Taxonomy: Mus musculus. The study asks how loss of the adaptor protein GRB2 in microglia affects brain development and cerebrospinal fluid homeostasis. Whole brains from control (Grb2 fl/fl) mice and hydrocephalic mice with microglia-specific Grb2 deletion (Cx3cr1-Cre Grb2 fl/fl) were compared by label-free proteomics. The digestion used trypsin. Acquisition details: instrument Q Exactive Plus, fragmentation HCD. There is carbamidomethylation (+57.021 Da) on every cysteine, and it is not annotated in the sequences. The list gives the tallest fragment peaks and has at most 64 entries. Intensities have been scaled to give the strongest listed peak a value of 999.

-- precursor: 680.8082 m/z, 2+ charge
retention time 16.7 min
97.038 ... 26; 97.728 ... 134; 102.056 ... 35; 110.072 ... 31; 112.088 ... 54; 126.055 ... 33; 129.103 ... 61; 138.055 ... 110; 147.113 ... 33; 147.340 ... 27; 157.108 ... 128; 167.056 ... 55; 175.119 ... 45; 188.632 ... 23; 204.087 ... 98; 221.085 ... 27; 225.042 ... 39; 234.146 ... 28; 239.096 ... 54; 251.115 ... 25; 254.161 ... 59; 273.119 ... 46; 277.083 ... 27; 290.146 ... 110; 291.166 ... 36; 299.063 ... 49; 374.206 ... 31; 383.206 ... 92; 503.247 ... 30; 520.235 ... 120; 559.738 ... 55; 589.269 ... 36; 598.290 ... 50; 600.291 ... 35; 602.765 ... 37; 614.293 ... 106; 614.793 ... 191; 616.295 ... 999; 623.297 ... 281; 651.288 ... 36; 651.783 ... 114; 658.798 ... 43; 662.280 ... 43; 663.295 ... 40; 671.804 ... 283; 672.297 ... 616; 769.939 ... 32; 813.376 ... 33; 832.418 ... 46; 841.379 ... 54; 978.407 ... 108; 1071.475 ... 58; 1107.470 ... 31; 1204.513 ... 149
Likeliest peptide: RPEGASNETERD
Assignment confidence: 0.99
Precursor error: +0.3 ppm | Intensity explained: 39%
Annotated peaks:
97.038 ... 26 ?; 97.728 ... 134 ?; 102.056 ... 35 Imm-E; 110.072 ... 31 ?; 112.088 ... 54 Imm-R-NH3; 126.055 ... 33 ?; 129.103 ... 61 ?; 138.055 ... 110 ?; 147.113 ... 33 ?; 147.340 ... 27 ?; 157.108 ... 128 ?; 167.056 ... 55 ?; 175.119 ... 45 ?; 188.632 ... 23 ?; 204.087 ... 98 ?; 221.085 ... 27 ?; 225.042 ... 39 ?; 234.146 ... 28 ?; 239.096 ... 54 ?; 251.115 ... 25 ?; 254.161 ... 59 b2; 273.119 ... 46 y2-NH3; 277.083 ... 27 ?; 290.146 ... 110 y2; 291.166 ... 36 ?; 299.063 ... 49 ?; 374.206 ... 31 ?; 383.206 ... 92 b3; 503.247 ... 30 ?; 520.235 ... 120 y4; 559.738 ... 55 ?; 589.269 ... 36 ?; 598.290 ... 50 b6; 600.291 ... 35 ?; 602.765 ... 37 y11(2+); 614.293 ... 106 b11(2+); 614.793 ... 191 ?; 616.295 ... 999 ?; 623.297 ... 281 ?; 651.288 ... 36 ?; 651.783 ... 114 ?; 658.798 ... 43 ?; 662.280 ... 43 ?; 663.295 ... 40 ?; 671.804 ... 283 parent-H2O(2+); 672.297 ... 616 parent-NH3(2+); 769.939 ... 32 ?; 813.376 ... 33 ?; 832.418 ... 46 ?; 841.379 ... 54 b8; 978.407 ... 108 y9; 1071.475 ... 58 b10; 1107.470 ... 31 y10; 1204.513 ... 149 y11